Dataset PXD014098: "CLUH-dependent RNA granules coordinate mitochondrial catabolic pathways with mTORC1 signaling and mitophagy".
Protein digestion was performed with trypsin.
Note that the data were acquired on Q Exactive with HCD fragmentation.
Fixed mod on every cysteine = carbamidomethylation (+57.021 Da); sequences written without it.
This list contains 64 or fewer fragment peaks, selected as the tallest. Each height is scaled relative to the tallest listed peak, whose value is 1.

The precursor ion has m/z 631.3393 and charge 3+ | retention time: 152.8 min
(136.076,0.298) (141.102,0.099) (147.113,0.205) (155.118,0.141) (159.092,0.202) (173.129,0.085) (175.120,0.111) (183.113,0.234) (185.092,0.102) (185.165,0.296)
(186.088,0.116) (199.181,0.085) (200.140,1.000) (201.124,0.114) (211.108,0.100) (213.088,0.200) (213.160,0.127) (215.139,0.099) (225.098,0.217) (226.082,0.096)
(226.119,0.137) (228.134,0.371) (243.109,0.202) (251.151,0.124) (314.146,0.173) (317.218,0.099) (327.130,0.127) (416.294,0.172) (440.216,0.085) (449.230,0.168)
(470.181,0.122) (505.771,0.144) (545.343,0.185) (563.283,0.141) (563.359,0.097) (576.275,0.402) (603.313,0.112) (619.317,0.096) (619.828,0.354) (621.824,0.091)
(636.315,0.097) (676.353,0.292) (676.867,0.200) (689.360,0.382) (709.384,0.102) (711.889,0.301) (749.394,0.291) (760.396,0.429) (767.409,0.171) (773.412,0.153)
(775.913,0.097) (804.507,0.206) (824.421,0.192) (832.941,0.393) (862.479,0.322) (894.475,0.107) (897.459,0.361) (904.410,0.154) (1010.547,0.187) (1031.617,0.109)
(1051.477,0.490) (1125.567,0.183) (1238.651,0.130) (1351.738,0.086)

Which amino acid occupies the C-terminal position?
It is aspartate (D).

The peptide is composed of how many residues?
18 residues in total.

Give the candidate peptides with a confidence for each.
NLNQALLDLHALGSARAD, probability 0.99

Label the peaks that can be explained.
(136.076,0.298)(unknown) (141.102,0.099)(unknown) (147.113,0.205)(unknown) (155.118,0.141)(unknown) (159.092,0.202)(unknown) (173.129,0.085)(unknown) (175.120,0.111)(unknown) (183.113,0.234)(unknown) (185.092,0.102)(unknown) (185.165,0.296)(unknown)
(186.088,0.116)(unknown) (199.181,0.085)(unknown) (200.140,1.000)(a2) (201.124,0.114)(unknown) (211.108,0.100)(b2-NH3) (213.088,0.200)(unknown) (213.160,0.127)(unknown) (215.139,0.099)(unknown) (225.098,0.217)(unknown) (226.082,0.096)(unknown)
(226.119,0.137)(unknown) (228.134,0.371)(b2) (243.109,0.202)(int NQ) (251.151,0.124)(int LH) (314.146,0.173)(int NQA) (317.218,0.099)(unknown) (327.130,0.127)(unknown) (416.294,0.172)(unknown) (440.216,0.085)(unknown) (449.230,0.168)(y9^2+)
(470.181,0.122)(unknown) (505.771,0.144)(y10^2+) (545.343,0.185)(unknown) (563.283,0.141)(y11^2+) (563.359,0.097)(unknown) (576.275,0.402)(y6) (603.313,0.112)(unknown) (619.317,0.096)(unknown) (619.828,0.354)(y12^2+) (621.824,0.091)(unknown)
(636.315,0.097)(unknown) (676.353,0.292)(unknown) (676.867,0.200)(unknown) (689.360,0.382)(y7) (709.384,0.102)(unknown) (711.889,0.301)(y14^2+) (749.394,0.291)(unknown) (760.396,0.429)(y8) (767.409,0.171)(y15-NH3^2+) (773.412,0.153)(unknown)
(775.913,0.097)(y15^2+) (804.507,0.206)(unknown) (824.421,0.192)(y16-NH3^2+) (832.941,0.393)(y16^2+) (862.479,0.322)(unknown) (894.475,0.107)(unknown) (897.459,0.361)(y9) (904.410,0.154)(unknown) (1010.547,0.187)(y10) (1031.617,0.109)(unknown)
(1051.477,0.490)(unknown) (1125.567,0.183)(y11) (1238.651,0.130)(y12) (1351.738,0.086)(y13)

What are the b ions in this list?
b2.

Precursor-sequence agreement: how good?
The m/z should be 631.3377 in theory, so the error is +2.6 ppm.

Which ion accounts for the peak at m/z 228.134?
m/z 228.134 is b2: the first 2 residues (NL), charge 1+.

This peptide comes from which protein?
Ferritin (Ftl2, Q3ULW5), residues 106 to 123 (shared; other genes: 4).